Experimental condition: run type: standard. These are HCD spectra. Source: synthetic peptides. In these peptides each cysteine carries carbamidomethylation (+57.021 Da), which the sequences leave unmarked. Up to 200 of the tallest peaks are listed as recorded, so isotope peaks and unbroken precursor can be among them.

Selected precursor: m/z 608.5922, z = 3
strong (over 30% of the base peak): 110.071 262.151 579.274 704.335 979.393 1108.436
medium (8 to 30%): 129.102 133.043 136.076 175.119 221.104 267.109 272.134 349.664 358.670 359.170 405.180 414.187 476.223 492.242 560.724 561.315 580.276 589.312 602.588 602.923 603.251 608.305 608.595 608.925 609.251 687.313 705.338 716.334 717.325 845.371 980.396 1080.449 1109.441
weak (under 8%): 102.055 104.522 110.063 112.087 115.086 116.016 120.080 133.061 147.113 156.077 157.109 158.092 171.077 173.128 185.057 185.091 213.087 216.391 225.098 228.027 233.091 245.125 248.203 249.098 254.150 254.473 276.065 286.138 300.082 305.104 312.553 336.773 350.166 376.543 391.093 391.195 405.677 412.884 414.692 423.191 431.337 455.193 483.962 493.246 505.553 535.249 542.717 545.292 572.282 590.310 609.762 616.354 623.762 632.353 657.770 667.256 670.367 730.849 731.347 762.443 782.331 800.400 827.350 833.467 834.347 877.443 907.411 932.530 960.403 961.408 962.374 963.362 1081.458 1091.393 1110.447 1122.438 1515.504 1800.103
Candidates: {"RDFGLDCDEHSTESR": 0.99}
Modifications: only the fixed ones
Chemical formula: C72H110N24O30S
Precursor error: +0.4 ppm
Cleavages seen: 12 of 14
Measured neutral mass: 1822.755 Da
Residues the ladder does not order: R1-D2, F3-G4
Fragment matches: 102.055 immonium E, 110.071 immonium H, 112.087 immonium R-NH3, 120.080 immonium F, 133.043 immonium C(cam), 157.109 y1-H2O, 158.092 y1-NH3, 175.119 y1, 225.098 int. HS, 245.125 y2-NH3, 249.098 int. EH-H2O, 262.151 y2, 267.109 int. EH, 272.134 b2, 276.065 int. DC, 286.138 int. GLD, 349.664 y6-H2O++, 350.166 y6-H2O++ 13C, 358.670 y6++, 359.170 y6++ 13C, 391.093 int. DCD, 391.195 y3, 414.187 y7-H2O++, 414.692 y7-H2O++ 13C, 423.191 y7++, 476.223 b4, 492.242 y4, 493.246 y4 13C, 560.724 y9++, 561.315 a5, 572.282 b5-NH3, 579.274 y5, 580.276 y5 13C, 589.312 b5, 590.310 b5 13C, 602.588 precursor-H2O+++, 602.923 precursor-NH3+++, 608.595 precursor+++, 608.925 precursor+++ 13C, 657.770 b11-H2O++, 687.313 b6-NH3, 704.335 b6, 705.338 b6 13C, 716.334 y6, 845.371 y7, 960.403 y8, 961.408 y8 13C, 962.374 b8-NH3, 979.393 b8, 980.396 b8 13C, 1108.436 b9, 1109.441 b9 13C, 1110.447 b9 13C2